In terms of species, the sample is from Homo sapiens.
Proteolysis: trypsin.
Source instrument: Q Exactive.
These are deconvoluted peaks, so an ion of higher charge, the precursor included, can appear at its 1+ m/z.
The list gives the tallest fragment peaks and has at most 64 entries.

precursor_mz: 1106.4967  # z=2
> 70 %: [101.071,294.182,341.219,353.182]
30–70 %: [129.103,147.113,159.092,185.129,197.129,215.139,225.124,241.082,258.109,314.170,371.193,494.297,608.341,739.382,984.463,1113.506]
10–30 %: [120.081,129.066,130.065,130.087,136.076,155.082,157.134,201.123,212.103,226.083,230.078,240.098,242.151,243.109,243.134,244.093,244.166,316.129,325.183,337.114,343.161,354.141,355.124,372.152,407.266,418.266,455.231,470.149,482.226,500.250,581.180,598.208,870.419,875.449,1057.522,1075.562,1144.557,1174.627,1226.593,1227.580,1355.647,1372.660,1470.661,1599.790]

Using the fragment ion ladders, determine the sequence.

The precursor m/z of 1106.4967 at charge 2+ translates to a neutral mass of 2210.979 Da.

The y ladder begins at 19.018 (water plus a proton) and is read from the C-terminus:
y1 147.113: +128.095 = K
y2 294.182: +147.069 = F
y3 407.266: +113.084 = L/I
y4 494.297: +87.031 = S
y5 608.341: +114.044 = N
y6 739.382: +131.041 = M
y7 870.419: +131.037 = M
y8 984.463: +114.044 = N
y9 1113.506: +129.043 = E
y10 1226.593: +113.087 = L/I
y11 1355.647: +129.054 = E
y12 1470.661: +115.014 = D
Remainder from the last y ion to MH+: 741.33 = residues not identified by this step

Starting from a proton (1.007), the b series reads from the N-terminus:
b2 243.134: +242.127 = a gap, perhaps E + L/I, or K + N
b3 371.193: +128.059 = Q

Between the cleavages of b 371.193 and y 1470.661, by the precursor mass: 371.14 = residues not identified by this step

That gives <242.127>Q<371.14>DELENMMNSLFK; these steps do not settle the rest. Any L could be I.

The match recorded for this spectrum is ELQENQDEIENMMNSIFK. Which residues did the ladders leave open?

- EL: calculated 242.127, observed 242.127
- ENQ: calculated 371.144, observed 371.14
Calculated mass 2210.982 Da; observed 2210.979 Da.

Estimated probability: 0.99
Peak assignments:
- y1, 147.113
- y2, 294.182
- y3, 407.266
- y4, 494.297
- y5, 608.341
- y6, 739.382
- y7, 870.419
- y8, 984.463
- y9, 1113.506
- y10, 1226.593
- y11, 1355.647
- y12, 1470.661
- b2, 243.134
- b3, 371.193
- y1-18, 129.103
- y1-17, 130.087
- b2-18, 225.124
- b3-18, 353.182
- b4-18, 482.226
- a2, 215.139
- internal-SI, 201.123
- internal-EN-18, 226.083
- internal-QE-18, 240.098
- internal-LQ, 242.151
- internal-NQ, 243.109
- internal-EN, 244.093
- internal-QE, 258.109
- internal-QEN-18, 354.141
- internal-QEN, 372.152
- immonium Q, 101.071
- immonium F, 120.081